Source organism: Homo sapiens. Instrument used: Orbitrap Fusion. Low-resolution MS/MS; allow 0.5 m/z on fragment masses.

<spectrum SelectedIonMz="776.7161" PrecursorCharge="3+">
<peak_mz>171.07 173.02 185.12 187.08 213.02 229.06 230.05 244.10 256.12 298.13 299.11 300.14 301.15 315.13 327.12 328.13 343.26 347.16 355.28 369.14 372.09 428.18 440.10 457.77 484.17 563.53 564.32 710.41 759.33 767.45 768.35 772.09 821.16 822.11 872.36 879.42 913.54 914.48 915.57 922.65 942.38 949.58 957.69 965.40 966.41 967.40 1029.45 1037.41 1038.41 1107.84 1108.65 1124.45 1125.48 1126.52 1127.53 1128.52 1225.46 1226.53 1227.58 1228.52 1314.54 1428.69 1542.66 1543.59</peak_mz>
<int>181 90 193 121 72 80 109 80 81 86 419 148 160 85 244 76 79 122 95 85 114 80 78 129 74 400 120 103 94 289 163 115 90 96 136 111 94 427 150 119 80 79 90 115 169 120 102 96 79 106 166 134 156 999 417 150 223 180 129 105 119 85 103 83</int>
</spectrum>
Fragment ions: 185.12 -> y1 +R[+10.0083], 710.41 -> y6, 767.45 -> y7 +G, 914.48 -> y8 +F, 457.77 -> y8^2, 1029.45 -> y9 +D, 1126.52 -> y10 +P, 1314.54 -> y12 +ST, 1428.69 -> y13 +N, 1542.66 -> y14 +N, 772.09 -> y14^2, 922.65 -> y17^2 +TTV, 1107.84 -> y22^2, 171.07 -> b2 +IG, 343.26 -> b4 +GD, 913.54 -> y17-H2O^2, 315.13 -> a4, 563.53 -> y5 or y10^2, 872.36 -> y16^2 or a10, 915.57 -> y8 iso1, 1127.53 -> y10 iso1, 1543.59 -> y14 iso1
ID: IGGDAATTVNNSTPDFGFGGQK[+8.0142]R[+10.0083], 0.99
Modified residues: a heavy SILAC label on K22 and a heavy SILAC label on R23; Molecular formula: C86[13C]12H152N24[15N]6O35; Theoretical neutral mass: 2327.1261 Da; Share of listed intensity explained: 47%; Protein's organism: Homo sapiens; Measured neutral mass: 2327.126 Da; Stretches of unproven order: G3-D4, T7-V9, S12-T13, F18-K22